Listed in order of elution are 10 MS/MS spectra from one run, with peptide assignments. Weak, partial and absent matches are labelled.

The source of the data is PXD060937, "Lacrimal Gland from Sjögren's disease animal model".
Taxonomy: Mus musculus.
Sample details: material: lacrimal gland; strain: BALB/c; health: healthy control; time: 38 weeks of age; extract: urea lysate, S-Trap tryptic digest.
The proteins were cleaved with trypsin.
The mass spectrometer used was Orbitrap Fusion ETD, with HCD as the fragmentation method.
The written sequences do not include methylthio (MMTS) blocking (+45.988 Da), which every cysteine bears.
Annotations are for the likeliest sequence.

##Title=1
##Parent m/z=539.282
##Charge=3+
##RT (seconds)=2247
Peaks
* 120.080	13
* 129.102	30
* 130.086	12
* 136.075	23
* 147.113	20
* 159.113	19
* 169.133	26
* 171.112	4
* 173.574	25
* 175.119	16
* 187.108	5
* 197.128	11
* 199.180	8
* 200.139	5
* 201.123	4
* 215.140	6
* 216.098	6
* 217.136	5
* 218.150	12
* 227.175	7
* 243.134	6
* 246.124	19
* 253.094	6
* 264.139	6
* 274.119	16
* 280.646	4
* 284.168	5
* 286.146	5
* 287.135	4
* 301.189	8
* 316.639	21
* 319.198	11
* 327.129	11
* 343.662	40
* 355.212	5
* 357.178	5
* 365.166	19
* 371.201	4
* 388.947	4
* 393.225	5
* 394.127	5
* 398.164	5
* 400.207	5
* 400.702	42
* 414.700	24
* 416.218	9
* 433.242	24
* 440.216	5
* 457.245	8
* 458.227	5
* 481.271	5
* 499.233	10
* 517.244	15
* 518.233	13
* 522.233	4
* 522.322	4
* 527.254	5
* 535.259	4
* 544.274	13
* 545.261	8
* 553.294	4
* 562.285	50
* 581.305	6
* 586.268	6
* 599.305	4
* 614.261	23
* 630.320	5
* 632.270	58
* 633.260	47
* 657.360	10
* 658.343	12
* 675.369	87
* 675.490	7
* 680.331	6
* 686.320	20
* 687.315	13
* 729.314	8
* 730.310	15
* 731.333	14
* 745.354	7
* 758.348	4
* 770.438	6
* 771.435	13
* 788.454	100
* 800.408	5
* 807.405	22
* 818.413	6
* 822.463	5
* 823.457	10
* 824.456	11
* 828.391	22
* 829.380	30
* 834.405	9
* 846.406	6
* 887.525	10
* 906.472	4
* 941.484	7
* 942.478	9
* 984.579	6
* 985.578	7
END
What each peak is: y1-H2O at 129.10, y1-NH3 at 130.09, imm. Y at 136.08, y1 at 147.11, int PV-CO at 169.13, int PV at 197.13, int IL-CO at 199.18, y2-H2O at 200.14, y2-NH3 at 201.12, int LE-CO at 215.14, int NT at 216.10, y2 at 218.15, int IL at 227.18, int LE at 243.13, b2-H2O at 274.12, int NTA at 287.14, y3-H2O at 301.19, b5++ at 316.64, y3 at 319.20, int LEN at 357.18, b6++ at 365.17, b7++ at 414.70, y4-NH3 at 416.22, y4 at 433.24, int LENT at 458.23, b4-H2O at 499.23, b4 at 517.24, y5-H2O at 544.27, y5-NH3 at 545.26, y5 at 562.29, b5-H2O at 614.26, b5 at 632.27, y6-H2O at 657.36, y6-NH3 at 658.34, y6 at 675.37, y7-H2O at 770.44, y7 at 788.45, b7 at 828.39, y8 at 887.53, b8 at 941.48, y9 at 984.58, y9 isotope at 985.58
Match: QYKD[Dehydrated]DPVILENTAK - weak; alternatively QYKDD[Dehydrated]PVILENTAK - very weak
Measured neutral mass: 1614.824 Da

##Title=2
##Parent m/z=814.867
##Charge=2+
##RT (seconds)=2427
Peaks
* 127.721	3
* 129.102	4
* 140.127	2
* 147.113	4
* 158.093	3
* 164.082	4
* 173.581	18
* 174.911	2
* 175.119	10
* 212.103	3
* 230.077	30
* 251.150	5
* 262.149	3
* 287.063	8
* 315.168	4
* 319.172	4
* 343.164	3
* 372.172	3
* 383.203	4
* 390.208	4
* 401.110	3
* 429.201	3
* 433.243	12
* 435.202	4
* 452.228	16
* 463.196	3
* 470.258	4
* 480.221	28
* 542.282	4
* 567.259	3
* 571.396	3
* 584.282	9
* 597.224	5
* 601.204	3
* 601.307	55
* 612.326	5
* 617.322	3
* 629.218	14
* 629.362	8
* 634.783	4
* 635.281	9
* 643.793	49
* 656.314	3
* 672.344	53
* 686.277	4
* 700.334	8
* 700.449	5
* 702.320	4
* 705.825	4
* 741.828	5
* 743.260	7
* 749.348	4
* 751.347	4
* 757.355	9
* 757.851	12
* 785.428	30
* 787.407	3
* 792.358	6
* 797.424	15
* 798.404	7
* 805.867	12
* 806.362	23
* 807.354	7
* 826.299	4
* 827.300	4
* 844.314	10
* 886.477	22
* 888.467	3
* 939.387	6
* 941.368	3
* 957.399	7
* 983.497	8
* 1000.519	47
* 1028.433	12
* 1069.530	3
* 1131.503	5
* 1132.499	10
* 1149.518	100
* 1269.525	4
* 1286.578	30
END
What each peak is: y1-NH3 at 158.09, y1 at 175.12, int PN at 212.10, b2 at 230.08, int IH at 251.15, y2 at 262.15, int HC at 287.06, a3 at 315.17, y3 at 319.17, b3 at 343.16, y4 at 390.21, int HCN at 401.11, a4 at 452.23, b4-NH3 at 463.20, b4 at 480.22, y6-NH3 at 584.28, y6 at 601.31, b5 at 629.22, y12-H2O++ at 634.78, y12-NH3++ at 635.28, y12++ at 643.79, y7 at 672.34, y13++ at 700.33, b6 at 743.26, y14++ at 757.36, y14++ isotope at 757.85, y8 at 785.43, precursor-H2O++ at 805.87, precursor-NH3++ at 806.36, b7-H2O at 826.30, b7 at 844.31, y9 at 886.48, b8-H2O at 939.39, b8 at 957.40, y10-NH3 at 983.50, y10 at 1000.52, b9 at 1028.43, y11-H2O at 1131.50, y11-NH3 at 1132.50, y11 at 1149.52, y12 at 1286.58
Match: N[Deamidated]NIHCNTIAPNAGSR - moderate; alternatively NN[Deamidated]IHCNTIAPNAGSR - very weak
From protein: Peroxisomal multifunctional enzyme type 2 (Hsd17b4, P51660)
Measured neutral mass: 1627.719 Da

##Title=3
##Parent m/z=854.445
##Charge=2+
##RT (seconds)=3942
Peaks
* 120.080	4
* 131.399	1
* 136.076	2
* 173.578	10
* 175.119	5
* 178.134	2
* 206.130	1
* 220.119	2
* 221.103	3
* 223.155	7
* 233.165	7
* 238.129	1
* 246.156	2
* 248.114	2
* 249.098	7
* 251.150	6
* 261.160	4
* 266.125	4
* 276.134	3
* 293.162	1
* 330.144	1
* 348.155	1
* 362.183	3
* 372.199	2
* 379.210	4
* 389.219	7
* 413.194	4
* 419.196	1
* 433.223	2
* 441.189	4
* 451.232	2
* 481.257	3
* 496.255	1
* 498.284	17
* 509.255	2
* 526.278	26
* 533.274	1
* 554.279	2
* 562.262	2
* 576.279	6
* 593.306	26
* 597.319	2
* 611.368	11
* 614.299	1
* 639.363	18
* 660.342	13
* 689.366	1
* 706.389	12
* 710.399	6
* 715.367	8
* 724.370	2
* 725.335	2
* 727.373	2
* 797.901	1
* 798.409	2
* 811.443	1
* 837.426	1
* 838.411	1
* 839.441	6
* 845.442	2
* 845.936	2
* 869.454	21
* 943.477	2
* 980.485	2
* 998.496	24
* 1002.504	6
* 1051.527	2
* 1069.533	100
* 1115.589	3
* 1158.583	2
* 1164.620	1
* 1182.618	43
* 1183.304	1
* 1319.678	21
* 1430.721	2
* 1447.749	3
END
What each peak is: imm. F at 120.08, imm. Y at 136.08, y1 at 175.12, int HI-CO at 223.16, a2 at 233.17, int QH-CO at 238.13, y2 at 246.16, int HI at 251.15, b2 at 261.16, int QH at 266.13, int FQ at 276.13, int PSY-H2O at 330.14, int PSY at 348.16, int QHI at 379.21, b3 at 389.22, int FQH at 413.19, int PSYA at 419.20, int HIAE at 451.23, y4 at 496.26, a4 at 498.28, b4-NH3 at 509.26, b4 at 526.28, y5-NH3 at 576.28, y5 at 593.31, a5 at 611.37, b5 at 639.36, y11++ at 660.34, y6-NH3 at 689.37, y6 at 706.39, b6 at 710.40, y12-H2O++ at 715.37, y12++ at 724.37, y13++ at 797.90, y13++ isotope at 798.41, a7 at 811.44, b7 at 839.44, precursor-H2O++ at 845.44, precursor-NH3++ at 845.94, y7 at 869.45, y8-H2O at 980.49, y8 at 998.50, b8 at 1002.50, y9-H2O at 1051.53, y9 at 1069.53, b9 at 1115.59, y10 at 1182.62, y11 at 1319.68, y12-NH3 at 1430.72
Match: LFQHIAEYLPSYAR - very strong
Molecular formula: C81H118N20O21
Intensity explained: 87%
From protein: Long-chain fatty acid transport protein 2 (Slc27a2, O35488)
Measured neutral mass: 1706.875 Da

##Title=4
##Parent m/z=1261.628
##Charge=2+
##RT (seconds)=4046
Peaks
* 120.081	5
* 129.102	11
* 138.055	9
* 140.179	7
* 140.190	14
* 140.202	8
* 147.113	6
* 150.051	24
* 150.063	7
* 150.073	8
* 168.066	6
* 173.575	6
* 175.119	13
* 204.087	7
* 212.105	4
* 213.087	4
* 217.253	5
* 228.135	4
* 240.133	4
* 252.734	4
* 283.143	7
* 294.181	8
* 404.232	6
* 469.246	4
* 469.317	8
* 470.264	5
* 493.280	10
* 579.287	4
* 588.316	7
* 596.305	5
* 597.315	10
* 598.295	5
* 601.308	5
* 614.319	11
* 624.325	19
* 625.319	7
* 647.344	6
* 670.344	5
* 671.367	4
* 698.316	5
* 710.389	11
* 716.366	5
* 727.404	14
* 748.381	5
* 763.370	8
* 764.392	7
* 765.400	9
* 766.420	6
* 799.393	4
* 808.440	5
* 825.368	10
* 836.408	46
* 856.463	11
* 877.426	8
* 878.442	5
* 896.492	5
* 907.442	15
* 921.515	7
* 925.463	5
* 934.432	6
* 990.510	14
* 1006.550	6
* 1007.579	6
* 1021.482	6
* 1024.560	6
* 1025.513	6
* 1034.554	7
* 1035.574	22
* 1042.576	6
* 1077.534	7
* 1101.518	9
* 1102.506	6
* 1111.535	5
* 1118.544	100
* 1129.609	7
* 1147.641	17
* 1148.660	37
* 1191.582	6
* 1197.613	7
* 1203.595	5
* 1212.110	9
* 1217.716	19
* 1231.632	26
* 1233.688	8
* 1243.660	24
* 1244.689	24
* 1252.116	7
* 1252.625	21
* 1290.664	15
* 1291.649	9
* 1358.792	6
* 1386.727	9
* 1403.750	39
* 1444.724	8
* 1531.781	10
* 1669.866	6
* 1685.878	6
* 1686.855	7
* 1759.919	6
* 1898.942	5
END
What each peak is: imm. F at 120.08, y1-H2O at 129.10, y1 at 147.11, int PN at 212.11, int NL at 228.14, b2-NH3 at 240.13, int PNA at 283.14, y2 at 294.18, y3-H2O at 404.23, b5-NH3 at 469.25, y4 at 493.28, b11++ at 596.31, y5 at 624.33, b7 at 763.37, b15-NH3++ at 799.39, y7 at 836.41, b8 at 877.43, y8 at 907.44, b9 at 990.51, y9 at 1021.48, b10 at 1077.53, y10-NH3 at 1101.52, y10 at 1118.54, b11 at 1191.58, y11 at 1231.63, precursor-H2O++ at 1252.12, precursor-NH3++ at 1252.63, b12 at 1290.66, b13-NH3 at 1386.73, b13 at 1403.75, y13 at 1444.72, y14 at 1531.78, b16 at 1685.88
Match: KQTAGNYNLSNVLPNAPDMAQFK isolated at M+1 - very strong
Molecular formula: C110H173N31O35S
Intensity explained: 44%
From protein: ADP-ribosylation factor GTPase-activating protein 3 (Arfgap3, Q9D8S3)
Measured neutral mass: 2521.241 Da (M+1 peak)

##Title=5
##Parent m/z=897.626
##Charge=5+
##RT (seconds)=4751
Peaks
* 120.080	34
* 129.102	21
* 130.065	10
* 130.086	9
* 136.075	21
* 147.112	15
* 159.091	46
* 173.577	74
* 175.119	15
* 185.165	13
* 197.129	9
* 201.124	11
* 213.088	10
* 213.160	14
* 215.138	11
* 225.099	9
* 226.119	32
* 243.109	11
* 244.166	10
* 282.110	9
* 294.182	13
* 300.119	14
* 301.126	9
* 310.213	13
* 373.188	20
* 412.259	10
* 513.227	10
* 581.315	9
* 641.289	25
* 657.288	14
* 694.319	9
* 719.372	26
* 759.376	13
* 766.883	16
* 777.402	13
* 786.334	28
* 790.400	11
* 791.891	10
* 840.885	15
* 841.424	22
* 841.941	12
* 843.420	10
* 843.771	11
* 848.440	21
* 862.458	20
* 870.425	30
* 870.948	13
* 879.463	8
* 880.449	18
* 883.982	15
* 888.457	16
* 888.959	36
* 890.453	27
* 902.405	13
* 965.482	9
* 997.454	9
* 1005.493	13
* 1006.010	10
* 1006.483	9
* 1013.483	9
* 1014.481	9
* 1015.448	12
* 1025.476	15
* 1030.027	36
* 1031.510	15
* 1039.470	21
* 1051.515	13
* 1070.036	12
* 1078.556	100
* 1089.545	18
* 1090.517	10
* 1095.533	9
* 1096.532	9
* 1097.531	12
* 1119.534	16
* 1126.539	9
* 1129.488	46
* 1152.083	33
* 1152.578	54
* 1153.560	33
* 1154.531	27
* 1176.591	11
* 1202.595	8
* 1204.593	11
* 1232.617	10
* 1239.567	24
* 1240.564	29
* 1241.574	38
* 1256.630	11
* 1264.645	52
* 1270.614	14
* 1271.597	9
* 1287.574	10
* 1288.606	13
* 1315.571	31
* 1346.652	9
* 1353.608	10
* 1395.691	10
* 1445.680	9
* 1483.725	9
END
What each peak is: imm. F at 120.08, y1-H2O at 129.10, y1-NH3 at 130.09, imm. Y at 136.08, y1 at 147.11, imm. W at 159.09, b2 at 225.10, int PDS-H2O at 282.11, y2 at 294.18, int PDS at 300.12, int PQF at 373.19, y4 at 581.32, int PDSVNQ at 641.29, b6 at 657.29, y18+++ at 719.37, b7 at 786.33, y21+++ at 843.42, b9 at 1015.45, y17++ at 1030.03, y18-NH3++ at 1070.04, y18++ at 1078.56, y8 at 1096.53, y8 isotope at 1097.53, b10 at 1129.49, y19++ at 1152.08, y19++ isotope at 1152.58, y21++ at 1264.65, a11 at 1287.57, b11 at 1315.57, b24++ at 1353.61
Match: HSGLCLETQNWPDSVNQPQFPPALLRPGEEYNHTTWFK isolated at M+1 - strong
Molecular formula: C202H292N54O59S2
Intensity explained: 41%
From protein: Galactose mutarotase (Galm, Q8K157)
Measured neutral mass: 4483.094 Da (M+1 peak)

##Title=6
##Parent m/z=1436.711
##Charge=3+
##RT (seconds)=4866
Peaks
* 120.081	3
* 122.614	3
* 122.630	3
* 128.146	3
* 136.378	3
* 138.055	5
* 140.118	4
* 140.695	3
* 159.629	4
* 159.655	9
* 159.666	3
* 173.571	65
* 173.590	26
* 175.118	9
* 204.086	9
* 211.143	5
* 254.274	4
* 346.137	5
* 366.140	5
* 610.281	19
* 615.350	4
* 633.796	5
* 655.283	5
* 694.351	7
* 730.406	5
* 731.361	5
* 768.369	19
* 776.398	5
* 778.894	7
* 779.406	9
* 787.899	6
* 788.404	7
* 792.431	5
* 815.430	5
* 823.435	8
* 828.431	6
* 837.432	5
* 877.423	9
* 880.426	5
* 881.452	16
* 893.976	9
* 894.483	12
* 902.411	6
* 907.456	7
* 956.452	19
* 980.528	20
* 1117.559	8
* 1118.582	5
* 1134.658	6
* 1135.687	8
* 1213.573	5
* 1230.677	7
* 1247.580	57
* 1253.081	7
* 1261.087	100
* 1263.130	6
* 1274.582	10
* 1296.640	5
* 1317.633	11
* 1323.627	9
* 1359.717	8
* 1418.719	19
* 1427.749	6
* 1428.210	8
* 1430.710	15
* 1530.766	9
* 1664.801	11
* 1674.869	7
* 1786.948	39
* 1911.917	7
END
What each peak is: y1 at 175.12, int LP at 211.14, int PPSAQE at 610.28, b6 at 655.28, b7 at 768.37, b14-H2O++ at 778.89, b14++ at 787.90, b14++ isotope at 788.40, b15-H2O++ at 828.43, b15++ at 837.43, y7 at 877.42, b8 at 881.45, b16++ at 893.98, b16++ isotope at 894.48, y17++ at 956.45, b9 at 980.53, b11 at 1230.68, y11 at 1247.58, y23++ at 1261.09, y24++ at 1317.63, b12 at 1359.72, precursor-NH3+++ at 1430.71, b28++ at 1530.77, b16 at 1786.95, y17 at 1911.92
Match: MSAVEHLLVHLENTVLPPSAQEPTVETHPSADTEEETLR isolated at M+1 - strong
Molecular formula: C185H296N50O66S
Intensity explained: 55%
From protein: Melanophilin (Mlph, Q91V27)
Measured neutral mass: 4307.111 Da (M+1 peak)

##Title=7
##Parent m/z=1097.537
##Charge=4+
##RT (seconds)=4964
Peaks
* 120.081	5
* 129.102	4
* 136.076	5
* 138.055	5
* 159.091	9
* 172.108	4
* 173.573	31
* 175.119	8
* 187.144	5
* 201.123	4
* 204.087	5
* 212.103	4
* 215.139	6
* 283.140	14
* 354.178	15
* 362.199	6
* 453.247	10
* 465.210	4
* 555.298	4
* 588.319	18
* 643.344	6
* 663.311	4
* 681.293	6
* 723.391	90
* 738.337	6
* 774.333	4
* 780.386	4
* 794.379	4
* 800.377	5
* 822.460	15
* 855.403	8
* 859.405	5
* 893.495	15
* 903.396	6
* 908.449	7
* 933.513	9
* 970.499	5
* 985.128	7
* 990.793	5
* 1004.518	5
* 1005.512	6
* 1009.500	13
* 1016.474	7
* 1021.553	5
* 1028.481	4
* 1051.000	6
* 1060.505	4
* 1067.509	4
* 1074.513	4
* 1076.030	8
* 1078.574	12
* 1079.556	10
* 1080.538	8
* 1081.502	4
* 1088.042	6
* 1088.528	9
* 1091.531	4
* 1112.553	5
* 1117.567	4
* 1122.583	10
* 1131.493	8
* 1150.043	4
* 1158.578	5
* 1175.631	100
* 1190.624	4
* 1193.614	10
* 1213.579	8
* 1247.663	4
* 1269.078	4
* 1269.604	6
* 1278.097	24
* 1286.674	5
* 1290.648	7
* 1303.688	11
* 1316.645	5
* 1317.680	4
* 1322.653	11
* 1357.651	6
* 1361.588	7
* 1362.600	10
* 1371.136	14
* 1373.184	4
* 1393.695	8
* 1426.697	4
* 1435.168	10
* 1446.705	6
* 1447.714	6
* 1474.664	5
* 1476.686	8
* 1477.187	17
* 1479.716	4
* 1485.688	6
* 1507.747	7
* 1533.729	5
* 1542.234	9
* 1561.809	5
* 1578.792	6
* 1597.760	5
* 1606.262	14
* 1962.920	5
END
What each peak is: imm. F at 120.08, imm. W at 159.09, y1 at 175.12, int TL-CO at 187.14, int TL at 215.14, int QPG at 283.14, int PGQA at 354.18, y7++ at 362.20, int PGQAV at 453.25, y5 at 555.30, y12++ at 588.32, y13-H2O++ at 643.34, b11++ at 681.29, y7 at 723.39, b6 at 774.33, b13++ at 794.38, y8 at 822.46, y9 at 893.50, b24+++ at 990.79, y10-NH3 at 1004.52, y10 at 1021.55, b25+++ at 1028.48, y11 at 1078.57, b9 at 1131.49, y12 at 1175.63, b20++ at 1213.58, b21-H2O++ at 1269.08, b21++ at 1278.10, y13-NH3 at 1286.67, y13 at 1303.69, b11 at 1361.59, b11 isotope at 1362.60, b22++ at 1371.14, b23++ at 1435.17, b12 at 1474.66, b24-H2O++ at 1476.69, b24-NH3++ at 1477.19, b24++ at 1485.69, b25-NH3++ at 1533.73, b25++ at 1542.23, b26-NH3++ at 1597.76, b26++ at 1606.26, b16 at 1962.92
Match: ETREEEELDTEILEVFHPTQEWQTLQPGQAVPAGSHVR isolated at M+1 - very strong
Molecular formula: C191H293N53O66
Intensity explained: 60%
From protein: Nucleotide exchange factor SIL1 (Sil1, Q9EPK6)
Measured neutral mass: 4386.119 Da (M+1 peak)

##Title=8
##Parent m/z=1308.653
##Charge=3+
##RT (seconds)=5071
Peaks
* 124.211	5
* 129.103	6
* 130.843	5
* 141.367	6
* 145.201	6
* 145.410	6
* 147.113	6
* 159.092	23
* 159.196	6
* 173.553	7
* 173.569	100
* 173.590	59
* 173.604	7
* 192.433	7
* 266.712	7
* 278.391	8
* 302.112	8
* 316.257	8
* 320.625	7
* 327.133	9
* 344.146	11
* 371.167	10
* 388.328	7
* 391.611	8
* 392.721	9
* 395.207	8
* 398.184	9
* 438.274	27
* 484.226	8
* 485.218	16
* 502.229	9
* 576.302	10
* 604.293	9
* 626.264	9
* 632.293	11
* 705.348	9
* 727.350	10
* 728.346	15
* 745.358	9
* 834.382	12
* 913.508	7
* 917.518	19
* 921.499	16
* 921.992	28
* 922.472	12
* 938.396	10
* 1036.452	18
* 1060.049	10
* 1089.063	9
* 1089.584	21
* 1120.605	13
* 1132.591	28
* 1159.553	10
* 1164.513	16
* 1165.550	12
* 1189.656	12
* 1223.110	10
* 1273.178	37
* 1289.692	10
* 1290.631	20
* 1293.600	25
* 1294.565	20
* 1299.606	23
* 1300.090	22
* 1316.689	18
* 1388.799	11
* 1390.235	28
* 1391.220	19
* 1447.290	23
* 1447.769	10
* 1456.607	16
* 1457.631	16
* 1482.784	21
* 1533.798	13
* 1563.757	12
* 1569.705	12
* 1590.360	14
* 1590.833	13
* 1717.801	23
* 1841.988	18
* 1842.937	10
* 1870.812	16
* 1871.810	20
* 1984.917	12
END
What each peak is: y1-H2O at 129.10, y1 at 147.11, imm. W at 159.09, b3 at 344.15, y9-NH3++ at 502.23, y17++ at 921.50, y20++ at 1089.06, y21++ at 1132.59, y10-NH3 at 1159.55, y24++ at 1273.18, y11 at 1289.69, y25++ at 1316.69, y26++ at 1390.24, y17 at 1841.99
Match: EVDWSQNTAIFSPAISPTHPGEGLVLRPLCTADLNK isolated at M+1 - strong
Molecular formula: C173H272N46O54S2
Intensity explained: 18%
From protein: Glucosamine 6-phosphate N-acetyltransferase (Gnpnat1, Q9JK38)
Measured neutral mass: 3922.937 Da (M+1 peak)

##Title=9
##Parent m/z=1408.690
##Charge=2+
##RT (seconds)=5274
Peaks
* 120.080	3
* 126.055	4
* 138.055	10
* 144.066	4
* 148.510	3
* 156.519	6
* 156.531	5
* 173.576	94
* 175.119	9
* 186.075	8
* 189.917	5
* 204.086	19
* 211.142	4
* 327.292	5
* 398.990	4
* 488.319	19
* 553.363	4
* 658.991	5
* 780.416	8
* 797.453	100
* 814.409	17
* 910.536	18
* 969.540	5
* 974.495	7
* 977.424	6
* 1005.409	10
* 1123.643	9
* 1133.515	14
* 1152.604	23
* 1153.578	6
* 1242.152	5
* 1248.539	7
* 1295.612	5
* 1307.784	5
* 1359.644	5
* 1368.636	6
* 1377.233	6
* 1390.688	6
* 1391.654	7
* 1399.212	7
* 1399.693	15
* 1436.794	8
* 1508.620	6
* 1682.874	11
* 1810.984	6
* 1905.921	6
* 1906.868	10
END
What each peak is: imm. F at 120.08, y1 at 175.12, int LP at 211.14, y4 at 488.32, y7-NH3 at 780.42, y7 at 797.45, y8 at 910.54, b7 at 1005.41, y10 at 1123.64, b8 at 1133.52, b9 at 1248.54, y12 at 1307.78, precursor-H2O++ at 1399.21, precursor-NH3++ at 1399.69, y13 at 1436.79, b11 at 1508.62, y15 at 1682.87, y16 at 1810.98
Match: FWEEEFHKDMEALNVLPPDVLTR isolated at M+1 - strong
Molecular formula: C129H191N31O38S
Intensity explained: 46%
From protein: Cysteine--tRNA ligase, cytoplasmic (Cars1, Q9ER72)
Measured neutral mass: 2815.365 Da (M+1 peak)

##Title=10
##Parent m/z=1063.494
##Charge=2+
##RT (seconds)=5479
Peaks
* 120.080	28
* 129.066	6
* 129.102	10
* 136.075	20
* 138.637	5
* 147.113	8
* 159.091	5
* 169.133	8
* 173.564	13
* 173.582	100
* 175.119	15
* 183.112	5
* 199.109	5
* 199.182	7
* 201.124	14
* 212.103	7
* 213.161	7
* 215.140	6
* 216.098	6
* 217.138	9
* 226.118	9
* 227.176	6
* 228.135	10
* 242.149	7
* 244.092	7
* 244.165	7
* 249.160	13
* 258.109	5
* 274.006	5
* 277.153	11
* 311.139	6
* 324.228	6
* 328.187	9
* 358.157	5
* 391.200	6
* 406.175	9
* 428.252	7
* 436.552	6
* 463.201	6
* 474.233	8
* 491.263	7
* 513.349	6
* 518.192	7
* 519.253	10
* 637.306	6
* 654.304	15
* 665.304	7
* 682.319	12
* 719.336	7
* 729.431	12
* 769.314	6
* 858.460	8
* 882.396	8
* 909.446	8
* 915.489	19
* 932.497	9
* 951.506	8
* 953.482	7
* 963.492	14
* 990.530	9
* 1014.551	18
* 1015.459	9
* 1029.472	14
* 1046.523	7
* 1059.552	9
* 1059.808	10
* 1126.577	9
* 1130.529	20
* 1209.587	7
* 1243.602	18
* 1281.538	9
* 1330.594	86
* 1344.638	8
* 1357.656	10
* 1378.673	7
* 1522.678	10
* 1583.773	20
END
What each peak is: imm. F at 120.08, y1-H2O at 129.10, imm. Y at 136.08, y1 at 147.11, a2 at 249.16, b2 at 277.15, int FGSN at 406.18, y4-NH3 at 463.20, y6 at 654.30, b6-NH3 at 665.30, b6 at 682.32, y7 at 769.31, y9 at 1015.46, y12 at 1330.59
Match: IYFGSNIPSMFVDSSCALK isolated at M+1 - strong
Molecular formula: C95H145N21O28S3
Intensity explained: 27%
From protein: Erlin-1 (Erlin1, Q91X78)
Measured neutral mass: 2124.973 Da (M+1 peak)